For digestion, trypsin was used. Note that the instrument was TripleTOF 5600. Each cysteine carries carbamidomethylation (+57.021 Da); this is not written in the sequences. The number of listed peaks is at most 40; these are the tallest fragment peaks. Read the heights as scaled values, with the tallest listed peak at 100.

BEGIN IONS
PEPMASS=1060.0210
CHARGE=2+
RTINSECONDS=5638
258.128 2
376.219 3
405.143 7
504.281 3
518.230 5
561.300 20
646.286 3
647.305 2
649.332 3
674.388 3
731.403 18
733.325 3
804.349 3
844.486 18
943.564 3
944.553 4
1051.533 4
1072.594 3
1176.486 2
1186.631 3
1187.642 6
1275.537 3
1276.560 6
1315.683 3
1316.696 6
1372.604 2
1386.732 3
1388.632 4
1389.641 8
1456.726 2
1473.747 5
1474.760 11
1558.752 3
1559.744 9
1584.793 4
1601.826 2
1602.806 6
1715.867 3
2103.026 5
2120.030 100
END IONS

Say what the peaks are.
376.219 (y3), 504.281 (y4), 561.300 (y5), 674.388 (y6), 731.403 (y7), 844.486 (y8), 943.564 (y9), 1072.594 (y10), 1186.631 (y11), 1315.683 (y12), 1386.732 (y13), 1473.747 (y14), 1601.826 (y15), 405.143 (b4), 518.230 (b5), 646.286 (b6), 733.325 (b7), 804.349 (b8), 1176.486 (b11), 1275.537 (b12), 1388.632 (b13), 1558.752 (b15), 649.332 (y12-H2O^2), 1456.726 (y14-NH3), 1584.793 (y15-NH3)

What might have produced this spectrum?
DAAM[Oxidation]LQSAENEVLGLGQTQK (prob. 99%)